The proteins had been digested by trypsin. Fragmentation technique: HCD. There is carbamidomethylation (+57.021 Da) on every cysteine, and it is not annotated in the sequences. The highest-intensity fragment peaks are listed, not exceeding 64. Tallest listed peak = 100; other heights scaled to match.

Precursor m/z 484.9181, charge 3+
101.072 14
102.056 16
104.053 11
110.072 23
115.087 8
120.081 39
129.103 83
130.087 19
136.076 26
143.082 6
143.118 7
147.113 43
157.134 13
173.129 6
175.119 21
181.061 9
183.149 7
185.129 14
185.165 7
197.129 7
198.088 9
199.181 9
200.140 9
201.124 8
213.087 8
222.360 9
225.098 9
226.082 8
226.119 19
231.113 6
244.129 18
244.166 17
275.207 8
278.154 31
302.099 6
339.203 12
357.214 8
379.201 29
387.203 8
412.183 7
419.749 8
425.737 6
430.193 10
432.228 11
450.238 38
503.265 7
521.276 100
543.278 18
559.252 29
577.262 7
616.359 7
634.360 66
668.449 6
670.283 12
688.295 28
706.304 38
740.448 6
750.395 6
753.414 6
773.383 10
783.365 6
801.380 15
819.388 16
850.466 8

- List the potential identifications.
  1. EFKGDEILAATMK	99%

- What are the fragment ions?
  y1+ +K = 147.113 | y2+ +M = 278.154 | y3+ +T = 379.201 | y4+ +A = 450.238 | y5+ +A = 521.276 | y6+ +L = 634.360 | b5+ = 577.262 | b6+ +E = 706.304 | b7+ +I = 819.388 | y1-H2O+ = 129.103 | y1-NH3+ = 130.087 | y4-H2O+ = 432.228 | y5-H2O+ = 503.265 | b3-H2O+ = 387.203 | b5-H2O+ = 559.252 | b6-H2O+ = 688.295 | b7-H2O+ = 801.380 | a1+ = 102.056 | int(AA-CO) = 115.087 | int(AA) = 143.082 | int(LA-CO) = 157.134 | int(LA) = 185.129 | int(AAT-H2O) = 226.119 | int(AAT) = 244.129 | int(GDE) = 302.099 | int(LAAT) = 357.214 | int(KGDE) = 430.193 | immonium M = 104.053 | immonium F = 120.081

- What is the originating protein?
  RING-type E3 ubiquitin-protein ligase PPIL2 (PPIL2, Q13356), residues 214 to 226.

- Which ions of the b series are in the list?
  b5, b6 and b7.

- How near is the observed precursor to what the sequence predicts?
  The m/z calculates to 484.9183, so the error is -0.4 ppm.